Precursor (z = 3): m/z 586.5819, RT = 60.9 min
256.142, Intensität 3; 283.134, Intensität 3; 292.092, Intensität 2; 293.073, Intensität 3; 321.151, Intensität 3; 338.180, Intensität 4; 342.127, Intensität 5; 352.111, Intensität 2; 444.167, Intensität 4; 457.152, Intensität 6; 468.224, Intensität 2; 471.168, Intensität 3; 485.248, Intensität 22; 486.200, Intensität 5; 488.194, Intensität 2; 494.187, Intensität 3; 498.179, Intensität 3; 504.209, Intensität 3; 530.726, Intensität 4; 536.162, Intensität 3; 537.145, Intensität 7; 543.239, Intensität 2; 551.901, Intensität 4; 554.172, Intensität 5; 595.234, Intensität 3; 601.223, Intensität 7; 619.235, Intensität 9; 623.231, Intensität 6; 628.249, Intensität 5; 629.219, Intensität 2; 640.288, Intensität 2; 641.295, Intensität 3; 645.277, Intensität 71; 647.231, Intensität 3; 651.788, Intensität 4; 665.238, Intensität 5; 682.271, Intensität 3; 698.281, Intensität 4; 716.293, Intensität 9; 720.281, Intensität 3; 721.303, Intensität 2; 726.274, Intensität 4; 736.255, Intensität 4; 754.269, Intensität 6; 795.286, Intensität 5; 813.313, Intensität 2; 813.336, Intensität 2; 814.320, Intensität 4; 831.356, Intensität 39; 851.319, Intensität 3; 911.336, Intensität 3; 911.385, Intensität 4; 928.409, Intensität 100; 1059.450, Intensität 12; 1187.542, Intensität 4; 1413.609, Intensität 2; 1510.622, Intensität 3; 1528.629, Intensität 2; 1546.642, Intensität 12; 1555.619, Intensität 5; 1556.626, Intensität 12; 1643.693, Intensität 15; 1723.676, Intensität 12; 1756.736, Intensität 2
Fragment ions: 928.41 (y6); 645.28 (y4); 831.36 (y5); 485.25 (y3); 1643.69 (y12); 1546.64 (y11); 1059.45 (y7); 716.29 (internal PDEDKM); 457.15 (internal PDED); 628.25 (y4-NH3); 554.17 (b5-NH3); 342.13 (internal PDE); 338.18 (y2); 444.17 (internal PWC(cam)); 1187.54 (y8); 911.39 (y6-NH3); 651.79 (y9++); 682.27 (b6-NH3); 494.19 (internal WC(cam)F); 321.15 (y2-NH3); 504.21 (internal EDKM); 471.17 (internal C(cam)FY); 468.22 (y3-NH3); 1413.61 (y10-H2O); 1528.63 (y11-H2O); 813.34 (y12-H2O++); 488.19 (internal DEDK)
What it could be:
1) NPDEDKMPWC(cam)FYR, firm, 99%
Calculated monoisotopic mass: 1756.7338 Da; Intensity explained: 69%; Bonds covered: 10 of 12; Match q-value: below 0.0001; Protein match: trypsin (habp2, A0A8D0D7H9); Measured neutral mass: 1756.724 Da; Order not fixed by the main ion series: D3-E4, Y12-R13

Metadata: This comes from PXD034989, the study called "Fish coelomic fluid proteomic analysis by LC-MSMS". Protein digestion was performed with trypsin. Mass spectrometer used: timsTOF Pro.